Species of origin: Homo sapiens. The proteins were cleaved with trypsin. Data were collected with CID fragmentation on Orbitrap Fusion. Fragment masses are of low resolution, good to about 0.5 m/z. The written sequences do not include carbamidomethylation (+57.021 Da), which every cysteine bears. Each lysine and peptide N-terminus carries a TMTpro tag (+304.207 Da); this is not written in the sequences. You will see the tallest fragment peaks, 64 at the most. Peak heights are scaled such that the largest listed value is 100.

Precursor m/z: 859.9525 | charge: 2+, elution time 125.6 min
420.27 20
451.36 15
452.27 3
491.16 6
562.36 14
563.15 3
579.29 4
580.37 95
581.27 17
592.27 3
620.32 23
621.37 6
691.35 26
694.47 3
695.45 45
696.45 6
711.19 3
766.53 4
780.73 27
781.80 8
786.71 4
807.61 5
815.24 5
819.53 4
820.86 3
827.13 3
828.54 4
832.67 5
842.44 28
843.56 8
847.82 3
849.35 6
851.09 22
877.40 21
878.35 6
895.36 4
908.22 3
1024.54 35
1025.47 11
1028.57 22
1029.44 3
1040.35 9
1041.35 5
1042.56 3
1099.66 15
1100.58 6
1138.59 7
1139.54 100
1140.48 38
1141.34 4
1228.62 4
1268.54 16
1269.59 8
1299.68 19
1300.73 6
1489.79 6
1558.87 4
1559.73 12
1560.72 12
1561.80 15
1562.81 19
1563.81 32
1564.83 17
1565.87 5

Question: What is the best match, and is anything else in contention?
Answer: WECPFDEK
Confidence: 90%

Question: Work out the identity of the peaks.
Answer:
- 451.36: y1+
- 452.27: y1+ isotope
- 562.36: y2-H2O+
- 580.37: y2+
- 581.27: y2+ isotope
- 592.27: a2+
- 620.32: b2+
- 621.37: b2+ isotope
- 695.45: y3+
- 696.45: y3+ isotope
- 842.44: y4+
- 843.56: y4+ isotope
- 851.09: p-H2O++
- 877.40: b4+
- 878.35: b4+ isotope
- 1024.54: b5+
- 1025.47: b5+ isotope
- 1099.66: y6+
- 1100.58: y6+ isotope
- 1139.54: b6+
- 1140.48: b6+ isotope
- 1228.62: y7+
- 1268.54: b7+
- 1269.59: b7+ isotope